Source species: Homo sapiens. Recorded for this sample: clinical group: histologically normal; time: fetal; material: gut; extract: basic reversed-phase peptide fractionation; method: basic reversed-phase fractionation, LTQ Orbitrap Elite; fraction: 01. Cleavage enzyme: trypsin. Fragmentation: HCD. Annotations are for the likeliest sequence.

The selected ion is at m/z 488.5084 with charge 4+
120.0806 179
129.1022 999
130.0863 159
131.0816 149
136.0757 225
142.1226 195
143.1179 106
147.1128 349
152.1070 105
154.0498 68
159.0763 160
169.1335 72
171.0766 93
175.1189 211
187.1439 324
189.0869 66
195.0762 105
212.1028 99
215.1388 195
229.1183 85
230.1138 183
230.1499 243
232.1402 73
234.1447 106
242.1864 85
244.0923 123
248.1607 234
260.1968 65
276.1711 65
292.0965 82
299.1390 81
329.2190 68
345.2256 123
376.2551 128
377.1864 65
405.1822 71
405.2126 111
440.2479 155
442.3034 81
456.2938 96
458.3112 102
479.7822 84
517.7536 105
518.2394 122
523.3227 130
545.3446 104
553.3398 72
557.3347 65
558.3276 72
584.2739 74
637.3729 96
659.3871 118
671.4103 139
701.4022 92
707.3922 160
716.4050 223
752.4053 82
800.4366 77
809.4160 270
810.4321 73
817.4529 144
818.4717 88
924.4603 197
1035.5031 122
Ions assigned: y1 +K 147.11; y2 +T 248.16; y3 +K 376.26; y4 +F 523.32; y5 +N 637.37; y6 +D 752.41; y7 +G 809.42; y7++ 405.21; y8 +D 924.46; y10++ +DQ 584.27; b2 +LT 215.14; b6 671.41; y1-H2O 129.10; y1-NH3 130.09; y2-H2O 230.15; y9-H2O++ 517.75; y9-NH3++ 518.24; a2 187.14; internal TKV 329.22; internal TKVI 442.30; imm F 120.08
Top hit: LTQTKVIDQDGDNFKTK
Estimated confidence: 99%
Elemental formula: C84H139N23O30; Intensity explained: 48%